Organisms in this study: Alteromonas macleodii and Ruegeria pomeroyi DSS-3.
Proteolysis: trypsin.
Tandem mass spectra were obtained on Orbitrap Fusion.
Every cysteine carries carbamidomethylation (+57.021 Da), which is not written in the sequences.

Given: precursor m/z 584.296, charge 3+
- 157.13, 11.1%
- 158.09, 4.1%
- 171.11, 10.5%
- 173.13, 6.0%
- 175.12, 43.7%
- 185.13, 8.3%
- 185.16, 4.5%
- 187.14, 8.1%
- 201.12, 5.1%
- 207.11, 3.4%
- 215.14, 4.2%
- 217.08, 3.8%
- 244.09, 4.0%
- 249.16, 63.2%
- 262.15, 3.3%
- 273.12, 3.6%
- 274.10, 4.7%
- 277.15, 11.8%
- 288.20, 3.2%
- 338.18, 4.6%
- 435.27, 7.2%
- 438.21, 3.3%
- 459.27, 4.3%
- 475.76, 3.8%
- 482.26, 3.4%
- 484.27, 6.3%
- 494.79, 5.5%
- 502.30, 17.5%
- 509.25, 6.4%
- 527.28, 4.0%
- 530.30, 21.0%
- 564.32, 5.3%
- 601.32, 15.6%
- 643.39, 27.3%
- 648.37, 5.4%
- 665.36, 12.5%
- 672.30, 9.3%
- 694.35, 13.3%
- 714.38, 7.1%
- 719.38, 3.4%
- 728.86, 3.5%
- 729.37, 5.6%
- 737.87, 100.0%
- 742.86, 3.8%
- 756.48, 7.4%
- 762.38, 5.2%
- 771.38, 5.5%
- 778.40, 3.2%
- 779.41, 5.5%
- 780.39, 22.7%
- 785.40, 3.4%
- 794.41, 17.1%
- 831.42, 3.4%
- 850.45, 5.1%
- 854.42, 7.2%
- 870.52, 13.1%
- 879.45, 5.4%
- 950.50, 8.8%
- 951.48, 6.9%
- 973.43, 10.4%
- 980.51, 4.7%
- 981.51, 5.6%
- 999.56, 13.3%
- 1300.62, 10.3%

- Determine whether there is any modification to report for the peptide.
  No modification to report.

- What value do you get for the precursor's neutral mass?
  It is 1749.866 Da, since (m/z − 1.00728) × 3 gives that value.

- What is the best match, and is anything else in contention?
  AAASHAYVTVDTEFLR (99%)

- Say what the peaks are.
  158.09 -> y1-NH3, 175.12 -> y1, 288.20 -> y2, 435.27 -> y3, 438.21 -> b5, 509.25 -> b6, 564.32 -> y4, 665.36 -> y5, 672.30 -> b7, 762.38 -> y6-H2O, 771.38 -> b8, 780.39 -> y6, 831.42 -> y15-H2O++, 854.42 -> b9-H2O, 879.45 -> y7, 980.51 -> y8, 981.51 -> y8 isotope

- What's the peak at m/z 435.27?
  The peak at m/z 435.27 is assigned to y3, which represents the last 3 residues (FLR), charge 1+.

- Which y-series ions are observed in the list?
  y1, y2, y3, y4, y5, y6, y7 and y8.

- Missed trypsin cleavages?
  The peptide contains none.